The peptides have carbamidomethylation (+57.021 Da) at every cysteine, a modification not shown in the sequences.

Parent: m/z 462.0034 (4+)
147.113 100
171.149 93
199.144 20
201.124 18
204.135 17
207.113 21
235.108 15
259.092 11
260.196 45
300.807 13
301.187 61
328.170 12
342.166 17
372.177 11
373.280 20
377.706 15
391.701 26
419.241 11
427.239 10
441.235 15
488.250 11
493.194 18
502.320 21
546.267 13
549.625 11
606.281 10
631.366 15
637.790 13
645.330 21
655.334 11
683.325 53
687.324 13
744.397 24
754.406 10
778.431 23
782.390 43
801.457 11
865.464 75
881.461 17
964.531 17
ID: VVYRPEHVSFEELLK
Probability correct: 0.99
PTMs: none
Elemental formula: C86H133N21O24
Calculated monoisotopic mass: 1843.9832 Da
Error: +0.7 ppm
Intensity explained: 62%
Bond coverage: 10 of 14
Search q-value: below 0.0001
Species: Rattus norvegicus
Observed mass: 1843.984 Da
Ions assigned: [(147.113, "y1"), (171.149, "a2"), (865.464, "y7"), (260.196, "y2"), (744.397, "b6"), (778.431, "y6"), (207.113, "int SF-28"), (502.320, "y4"), (199.144, "b2"), (373.280, "y3"), (493.194, "int SFEE"), (964.531, "y8"), (881.461, "b7"), (631.366, "y5"), (441.235, "b7^2+"), (235.108, "int SF"), (546.267, "int YRPE"), (372.177, "int EEL"), (655.334, "y11-18^2+"), (259.092, "int EE"), (549.625, "y13^3+"), (419.241, "int VYR")]

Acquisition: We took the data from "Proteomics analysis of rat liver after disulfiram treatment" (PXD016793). Sample: Rattus norvegicus. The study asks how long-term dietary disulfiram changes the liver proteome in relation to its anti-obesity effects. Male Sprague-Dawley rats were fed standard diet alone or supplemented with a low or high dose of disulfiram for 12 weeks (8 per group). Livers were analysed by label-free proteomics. Recorded for this sample: strain: Sprague-Dawley; material: liver; treatment: disulfiram; dose: 100 mg/kg body weight; medium: standard diet; time: 12 weeks. The digest was prepared with trypsin. Spectra from Q Exactive, fragmentation method HCD.